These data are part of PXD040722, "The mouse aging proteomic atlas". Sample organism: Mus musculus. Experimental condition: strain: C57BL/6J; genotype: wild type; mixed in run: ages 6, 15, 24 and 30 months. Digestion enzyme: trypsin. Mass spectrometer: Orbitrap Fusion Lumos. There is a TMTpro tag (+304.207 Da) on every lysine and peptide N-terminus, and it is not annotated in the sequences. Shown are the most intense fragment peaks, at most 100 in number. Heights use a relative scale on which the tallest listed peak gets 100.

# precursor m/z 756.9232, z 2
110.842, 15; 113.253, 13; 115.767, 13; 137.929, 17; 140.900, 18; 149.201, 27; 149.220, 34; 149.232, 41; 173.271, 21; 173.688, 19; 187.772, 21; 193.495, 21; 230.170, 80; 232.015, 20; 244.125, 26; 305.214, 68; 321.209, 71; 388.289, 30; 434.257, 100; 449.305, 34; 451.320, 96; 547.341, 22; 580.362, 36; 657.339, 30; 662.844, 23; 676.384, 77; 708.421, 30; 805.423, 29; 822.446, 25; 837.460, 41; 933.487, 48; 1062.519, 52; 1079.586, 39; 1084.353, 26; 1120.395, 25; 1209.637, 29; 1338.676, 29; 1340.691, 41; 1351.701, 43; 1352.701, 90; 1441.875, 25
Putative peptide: ELEEQEK
Confidence in the match: probable, 95%
Monoisotopic mass: 1511.8328 Da | Mass error: -0.7 ppm | Share of listed intensity explained: 41% | Bond coverage: 6 of 6 | Observed mass: 1511.832 Da
Assignments:
| m/z | ion |
|---|---|
| 305.214 | whole tag |
| 434.257 | b1 |
| 451.320 | y1 |
| 547.341 | b2 |
| 580.362 | y2 |
| 676.384 | b3 |
| 708.421 | y3 |
| 805.423 | b4 |
| 837.460 | y4 |
| 933.487 | b5 |
| 1062.519 | b6 |
| 1079.586 | y6 |